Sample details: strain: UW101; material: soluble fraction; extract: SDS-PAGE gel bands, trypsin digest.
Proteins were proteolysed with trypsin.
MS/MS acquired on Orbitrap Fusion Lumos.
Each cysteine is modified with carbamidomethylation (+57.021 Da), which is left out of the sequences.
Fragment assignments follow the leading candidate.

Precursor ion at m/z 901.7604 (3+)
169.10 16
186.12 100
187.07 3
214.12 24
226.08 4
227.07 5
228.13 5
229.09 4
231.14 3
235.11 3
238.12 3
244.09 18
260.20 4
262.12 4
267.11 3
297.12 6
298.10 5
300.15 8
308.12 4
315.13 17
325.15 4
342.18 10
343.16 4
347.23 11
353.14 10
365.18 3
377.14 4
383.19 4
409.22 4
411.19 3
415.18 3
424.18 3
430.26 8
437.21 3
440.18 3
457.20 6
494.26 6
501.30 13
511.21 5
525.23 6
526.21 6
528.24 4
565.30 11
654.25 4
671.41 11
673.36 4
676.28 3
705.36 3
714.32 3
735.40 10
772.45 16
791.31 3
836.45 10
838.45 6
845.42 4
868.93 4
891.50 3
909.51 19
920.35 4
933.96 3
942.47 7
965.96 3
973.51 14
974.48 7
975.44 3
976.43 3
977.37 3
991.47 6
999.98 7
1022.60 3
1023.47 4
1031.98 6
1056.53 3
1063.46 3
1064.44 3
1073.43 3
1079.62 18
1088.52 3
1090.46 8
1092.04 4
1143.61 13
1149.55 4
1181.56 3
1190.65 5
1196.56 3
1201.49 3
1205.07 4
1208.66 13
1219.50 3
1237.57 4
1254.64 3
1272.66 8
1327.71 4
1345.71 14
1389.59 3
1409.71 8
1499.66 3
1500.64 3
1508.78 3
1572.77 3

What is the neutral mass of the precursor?
Subtract 1.00728 from the m/z and multiply the result by 3: 2702.259 Da.

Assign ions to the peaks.
y(2) = 260.20 | y(3) = 347.23 | y(4) = 494.26 | y(5) = 565.30 | y(7) = 735.40 | y(8) = 836.45 | y(9) = 973.51 | y(11) = 1143.61 | y(12) = 1272.66 | y(13) = 1409.71 | y(13)²⁺ = 705.36 | y(14) = 1572.77 | y(18)²⁺ = 1031.98 | y(19)²⁺ = 1088.52 | y(21)²⁺ = 1181.56 | b(2) = 214.12 | b(3) = 342.18 | b(4) = 457.20 | b(5) = 528.24 | y(4)-CH4SO = 430.26 | y(5)-CH4SO = 501.30 | y(7)-CH4SO = 671.41 | y(8)-CH4SO = 772.45 | y(9)-CH4SO = 909.51 | y(10)-CH4SO = 1022.60 | y(11)-CH4SO = 1079.62 | y(12)-CH4SO = 1208.66 | y(12)-H2O = 1254.64 | y(13)-CH4SO = 1345.71 | y(13)-CH4SO²⁺ = 673.36 | y(14)-CH4SO = 1508.78 | y(17)-NH3²⁺ = 965.96 | y(18)-CH4SO²⁺ = 999.98 | y(18)-NH3²⁺ = 1023.47 | y(19)-CH4SO²⁺ = 1056.53 | y(21)-CH4SO²⁺ = 1149.55 | b(3)-NH3 = 325.15 | b(4)-NH3 = 440.18 | b(5)-NH3 = 511.21 | b(17)-NH3²⁺ = 976.43 | a(2) = 186.12 | int DA = 187.07 | int VQ = 228.13 | int NN = 229.09 | int QD = 244.09 | int FN = 262.12 | int HE = 267.11 | int DAL = 300.15 | int QDA = 315.13 | int VQD = 343.16 | int DFN = 377.14 | int GIHT = 409.22 | int DALD = 415.18 | int HEGI = 437.21

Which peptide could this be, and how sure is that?
NVQDALDFNNYHEGIHTGIAM[Oxidation]SLK
Confidence in the match: 99%